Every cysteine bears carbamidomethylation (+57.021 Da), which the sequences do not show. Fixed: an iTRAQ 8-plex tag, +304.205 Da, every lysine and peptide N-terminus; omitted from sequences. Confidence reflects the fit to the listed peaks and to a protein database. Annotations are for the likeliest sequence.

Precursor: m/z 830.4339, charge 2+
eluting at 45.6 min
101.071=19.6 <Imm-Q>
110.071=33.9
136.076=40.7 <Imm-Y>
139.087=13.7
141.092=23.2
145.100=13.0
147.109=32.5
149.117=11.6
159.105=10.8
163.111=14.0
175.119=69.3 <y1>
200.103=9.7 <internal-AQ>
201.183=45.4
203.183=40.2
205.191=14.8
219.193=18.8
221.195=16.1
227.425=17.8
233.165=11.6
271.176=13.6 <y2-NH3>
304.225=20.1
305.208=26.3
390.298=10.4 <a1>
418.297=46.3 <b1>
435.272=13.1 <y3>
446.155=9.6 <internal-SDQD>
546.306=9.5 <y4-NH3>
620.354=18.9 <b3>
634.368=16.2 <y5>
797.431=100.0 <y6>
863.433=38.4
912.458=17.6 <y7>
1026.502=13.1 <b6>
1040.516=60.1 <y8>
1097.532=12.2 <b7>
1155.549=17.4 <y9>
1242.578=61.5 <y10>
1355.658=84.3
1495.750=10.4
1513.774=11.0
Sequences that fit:
1) LSDQDYAQFIR: firm
Chemical formula: C67[13C]7H114N19[15N]O23 | Mass error: -2.3 ppm | Backbone bonds with an ion: 9 of 10 | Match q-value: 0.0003 | Protein: Small ribosomal subunit protein uS9m (MRPS9, A0A452FNQ6) | Taxon: Capra hircus | Observed mass: 1658.853 Da | Order taken from the database: F9-I10

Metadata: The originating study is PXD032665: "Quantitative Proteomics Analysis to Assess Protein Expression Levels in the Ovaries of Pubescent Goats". Species sampled: Capra hircus. Sample details: strain: Anhui white goat; material: ovary; itraq mix: prepubertal and pubertal ovaries. Protease used: trypsin. Measured on Q Exactive HF.